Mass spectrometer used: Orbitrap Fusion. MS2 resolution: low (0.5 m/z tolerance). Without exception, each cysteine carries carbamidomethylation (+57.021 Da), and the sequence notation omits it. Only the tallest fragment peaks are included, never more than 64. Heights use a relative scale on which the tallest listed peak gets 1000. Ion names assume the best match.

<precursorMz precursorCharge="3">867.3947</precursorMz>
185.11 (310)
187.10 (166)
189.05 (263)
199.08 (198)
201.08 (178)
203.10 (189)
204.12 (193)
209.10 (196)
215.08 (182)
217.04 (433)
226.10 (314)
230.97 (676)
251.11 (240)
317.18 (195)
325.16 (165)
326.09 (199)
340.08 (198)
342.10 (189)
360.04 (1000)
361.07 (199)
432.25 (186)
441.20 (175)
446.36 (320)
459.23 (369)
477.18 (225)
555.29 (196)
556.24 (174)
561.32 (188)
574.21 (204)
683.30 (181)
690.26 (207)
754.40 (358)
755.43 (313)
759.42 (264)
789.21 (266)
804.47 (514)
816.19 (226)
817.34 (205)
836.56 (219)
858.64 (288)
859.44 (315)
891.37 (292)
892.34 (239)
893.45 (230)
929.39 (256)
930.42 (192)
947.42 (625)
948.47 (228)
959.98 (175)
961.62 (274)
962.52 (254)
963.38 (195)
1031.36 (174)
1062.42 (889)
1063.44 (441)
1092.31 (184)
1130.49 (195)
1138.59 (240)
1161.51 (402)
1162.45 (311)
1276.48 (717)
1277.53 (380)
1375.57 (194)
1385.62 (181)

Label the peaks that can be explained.
y2 +AK(+8.01) = 226.10; y3 +V = 325.16; y5 +TE = 555.29; y6 +Q = 683.30; y7 +A = 754.40; y8 +H = 891.37; y8(2+) = 446.36; y9 +A = 962.52; y15(2+) = 836.56; y17(2+) +HL = 961.62; y19(2+) +MA = 1062.42; b2 +SE = 217.04; b4 +ME = 477.18; b8 = 929.39; b9 +Y = 1092.31; b20(2+) = 1138.59; b20(3+) = 759.42; y2-NH3 = 209.10; b2-H2O = 199.08; b10-H2O = 1161.51; a2 = 189.05; b7 or b22(3+) = 816.19; b8+i = 930.42; y9+i = 963.38; b10-H2O+i = 1162.45

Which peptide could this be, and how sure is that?
1) SEMEMAHLYSLCDAAHAQTEVAK(+8.01) 0.99